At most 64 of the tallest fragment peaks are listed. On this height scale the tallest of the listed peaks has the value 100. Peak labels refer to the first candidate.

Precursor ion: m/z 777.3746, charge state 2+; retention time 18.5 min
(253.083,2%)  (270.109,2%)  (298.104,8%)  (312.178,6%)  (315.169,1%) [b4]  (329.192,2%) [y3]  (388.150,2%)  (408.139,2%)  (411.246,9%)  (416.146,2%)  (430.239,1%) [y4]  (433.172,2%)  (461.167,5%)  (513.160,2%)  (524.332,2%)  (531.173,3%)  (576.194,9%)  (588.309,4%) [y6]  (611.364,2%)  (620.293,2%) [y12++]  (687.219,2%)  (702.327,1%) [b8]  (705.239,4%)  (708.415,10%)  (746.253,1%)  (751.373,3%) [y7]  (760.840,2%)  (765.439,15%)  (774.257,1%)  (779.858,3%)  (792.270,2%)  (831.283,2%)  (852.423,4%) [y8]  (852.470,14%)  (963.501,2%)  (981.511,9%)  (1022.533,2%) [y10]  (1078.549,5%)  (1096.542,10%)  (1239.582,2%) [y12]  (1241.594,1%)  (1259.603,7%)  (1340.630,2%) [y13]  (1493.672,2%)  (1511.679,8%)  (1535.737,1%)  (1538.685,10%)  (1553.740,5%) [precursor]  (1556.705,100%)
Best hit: GGVTC(+57.02)GGLTYGTTPGR
Estimated probability: 0.90
Modifications: carbamidomethylation on C5; Chemical formula: C64H104N20O23S; Calculated mass: 1552.7304 Da; Share of listed intensity explained: 10%; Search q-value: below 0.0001; Neutral mass: 1552.735 Da; Residues the ladder does not order: G1-V3, C5-G6, G7-L8, G11-T12, P14-R16

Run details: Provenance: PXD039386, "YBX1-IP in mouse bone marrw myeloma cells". The biological material was derived from Mus musculus. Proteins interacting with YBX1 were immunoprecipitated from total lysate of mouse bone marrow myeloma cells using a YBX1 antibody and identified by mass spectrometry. Sample conditions: material: bone marrow myeloma cells; treatment: immunoprecipitation with anti-YBX1 antibody; extract: YBX1 immunoprecipitate, in-gel trypsin digest. Peptides were generated by digestion with trypsin. The peptide ions were fragmented by CID; the mass spectrometer was Q Exactive HF.